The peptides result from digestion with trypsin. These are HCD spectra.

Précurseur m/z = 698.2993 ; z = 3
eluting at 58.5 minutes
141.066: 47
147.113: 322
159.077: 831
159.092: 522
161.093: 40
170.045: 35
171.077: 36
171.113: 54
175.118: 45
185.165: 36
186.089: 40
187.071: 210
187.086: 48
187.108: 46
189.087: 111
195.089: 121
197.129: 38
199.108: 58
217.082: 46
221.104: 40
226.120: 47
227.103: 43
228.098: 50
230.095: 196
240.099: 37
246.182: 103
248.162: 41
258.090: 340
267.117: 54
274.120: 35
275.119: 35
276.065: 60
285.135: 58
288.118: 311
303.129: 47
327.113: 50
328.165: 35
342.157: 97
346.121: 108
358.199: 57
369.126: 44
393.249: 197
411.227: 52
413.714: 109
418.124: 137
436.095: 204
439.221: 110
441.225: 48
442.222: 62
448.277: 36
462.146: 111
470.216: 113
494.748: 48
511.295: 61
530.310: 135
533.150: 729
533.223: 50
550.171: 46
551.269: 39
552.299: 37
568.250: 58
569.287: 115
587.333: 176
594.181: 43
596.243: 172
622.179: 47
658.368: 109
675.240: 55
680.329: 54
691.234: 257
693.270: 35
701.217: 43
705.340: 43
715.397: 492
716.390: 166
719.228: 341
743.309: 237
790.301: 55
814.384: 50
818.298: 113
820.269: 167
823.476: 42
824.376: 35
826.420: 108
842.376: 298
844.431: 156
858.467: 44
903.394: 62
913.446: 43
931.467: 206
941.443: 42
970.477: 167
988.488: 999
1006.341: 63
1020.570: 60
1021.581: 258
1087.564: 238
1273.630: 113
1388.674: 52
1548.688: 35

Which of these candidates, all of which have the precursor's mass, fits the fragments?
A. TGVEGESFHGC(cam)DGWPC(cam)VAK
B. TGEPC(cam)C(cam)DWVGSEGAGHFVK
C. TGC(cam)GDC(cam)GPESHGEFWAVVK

B fits best. For the b and y ions, the match counts are 2 for A, 22 for B and 3 for C.

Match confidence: 0.99
Labelled peaks:
988.488  y10
159.077  b2
533.150  int. PC(cam)C(cam)D
159.092  immonium W
715.397  y7
719.228  int. PC(cam)C(cam)DW
258.090  int. PC(cam)
147.113  y1
288.118  b3
1087.564  y11
187.071  int. GE
931.467  y9
436.095  int. C(cam)C(cam)D
393.249  y3
230.095  int. PC(cam)-CO
587.333  y5
820.269  b7
970.477  y10-H2O
844.431  y8
418.124  int. PC(cam)C(cam)
530.310  y4
195.089  int. GH
818.298  int. PC(cam)C(cam)DWV
1273.630  y12
189.087  int. SE-CO
462.146  int. C(cam)DW
413.714  y8-H2O^2+
658.368  y6
826.420  y8-H2O
246.182  y2
342.157  int. GHF
1006.341  b8
903.394  y16^2+
276.065  int. C(cam)D
285.135  int. HF
199.108  int. EP-CO
358.199  y7^2+
1388.674  y13
494.748  y10^2+
441.225  int. GHFV
622.179  int. C(cam)C(cam)DW
141.066  b2-H2O
217.082  int. SE
913.446  y9-H2O
227.103  int. EP
186.089  int. GAG
197.129  y3^2+
1548.688  y14